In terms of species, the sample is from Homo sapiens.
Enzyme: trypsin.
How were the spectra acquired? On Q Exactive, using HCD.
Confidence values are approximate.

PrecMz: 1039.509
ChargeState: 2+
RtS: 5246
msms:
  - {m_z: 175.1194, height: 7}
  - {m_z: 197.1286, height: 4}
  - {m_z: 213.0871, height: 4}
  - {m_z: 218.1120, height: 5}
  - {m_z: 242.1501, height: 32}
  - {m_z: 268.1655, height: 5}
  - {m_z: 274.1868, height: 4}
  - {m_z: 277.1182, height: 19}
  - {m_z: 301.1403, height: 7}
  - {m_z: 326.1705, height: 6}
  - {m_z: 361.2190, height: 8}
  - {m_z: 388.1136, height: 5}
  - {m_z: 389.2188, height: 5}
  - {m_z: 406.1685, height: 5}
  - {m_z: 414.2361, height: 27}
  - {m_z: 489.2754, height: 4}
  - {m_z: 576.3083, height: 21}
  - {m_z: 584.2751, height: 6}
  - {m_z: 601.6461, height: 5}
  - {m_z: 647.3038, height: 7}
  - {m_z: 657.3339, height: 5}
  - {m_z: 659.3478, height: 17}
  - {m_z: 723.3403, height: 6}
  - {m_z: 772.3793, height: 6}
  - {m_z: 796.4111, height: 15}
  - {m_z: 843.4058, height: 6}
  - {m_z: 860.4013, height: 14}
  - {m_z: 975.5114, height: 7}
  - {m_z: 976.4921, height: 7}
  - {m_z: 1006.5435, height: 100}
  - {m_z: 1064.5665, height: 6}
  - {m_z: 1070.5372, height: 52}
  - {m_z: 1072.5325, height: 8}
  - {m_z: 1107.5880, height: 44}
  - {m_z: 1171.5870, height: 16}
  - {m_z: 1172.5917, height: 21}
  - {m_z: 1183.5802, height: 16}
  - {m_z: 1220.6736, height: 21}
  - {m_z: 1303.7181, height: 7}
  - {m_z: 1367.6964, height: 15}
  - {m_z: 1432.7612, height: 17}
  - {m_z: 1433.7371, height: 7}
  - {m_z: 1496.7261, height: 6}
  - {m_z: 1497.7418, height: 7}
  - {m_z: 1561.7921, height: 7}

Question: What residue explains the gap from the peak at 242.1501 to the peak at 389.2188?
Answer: Between the peaks lies a gap of 147.0687, matching phenylalanine (F), for which the residue mass is 147.0684.

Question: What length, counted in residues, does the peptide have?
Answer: Its length is 18 residues.

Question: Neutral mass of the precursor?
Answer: M = (m/z − 1.00728) × 2 = 2077.003 Da.

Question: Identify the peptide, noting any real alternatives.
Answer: GAIFEEM(ox)LTPLHM(ox)SQSVR
Reliability: confident

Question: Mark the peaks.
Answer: 175.1194 (y1) | 242.1501 (b3) | 274.1868 (y2) | 361.2190 (y3) | 389.2188 (b4) | 489.2754 (y4) | 576.3083 (y5) | 647.3038 (b6) | 659.3478 (y6-CH4SO) | 723.3403 (y6) | 860.4013 (y7) | 1006.5435 (y9-CH4SO) | 1070.5372 (y9) | 1107.5880 (y10-CH4SO) | 1171.5870 (y10) | 1172.5917 (y10 iso1) | 1220.6736 (y11-CH4SO)

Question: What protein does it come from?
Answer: BTB/POZ domain-containing protein KCTD9 (KCTD9, Q7L273), residues 372 to 389.